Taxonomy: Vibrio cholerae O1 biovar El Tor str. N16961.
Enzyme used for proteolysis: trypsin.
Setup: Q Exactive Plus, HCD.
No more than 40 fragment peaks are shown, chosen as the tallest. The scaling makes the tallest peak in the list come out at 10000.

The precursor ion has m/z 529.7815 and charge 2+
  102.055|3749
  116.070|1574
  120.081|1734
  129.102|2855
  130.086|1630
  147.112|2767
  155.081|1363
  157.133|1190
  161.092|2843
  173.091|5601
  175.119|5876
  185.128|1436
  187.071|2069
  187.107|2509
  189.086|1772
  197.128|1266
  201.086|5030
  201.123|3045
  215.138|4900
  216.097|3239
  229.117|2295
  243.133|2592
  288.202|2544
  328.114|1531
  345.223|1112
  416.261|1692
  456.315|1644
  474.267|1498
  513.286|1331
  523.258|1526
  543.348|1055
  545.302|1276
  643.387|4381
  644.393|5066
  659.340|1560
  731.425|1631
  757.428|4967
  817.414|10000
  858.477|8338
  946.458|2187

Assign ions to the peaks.
102.055 (imm E), 173.091 (a2), 175.119 (y1), 201.086 (b2), 288.202 (y2), 416.261 (y3), 643.387 (y5), 757.428 (y6), 858.477 (y7)

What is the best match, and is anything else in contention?
AETNINQLR (confident, 99%)

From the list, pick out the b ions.
b2.

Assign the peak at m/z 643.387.
Ion: y5. m/z: 643.387. Corresponds to the last 5 residues (INQLR), charge 1+.

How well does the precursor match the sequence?
The m/z should be 529.7831 in theory, so the error is -3.0 ppm.

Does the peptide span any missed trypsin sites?
None were missed.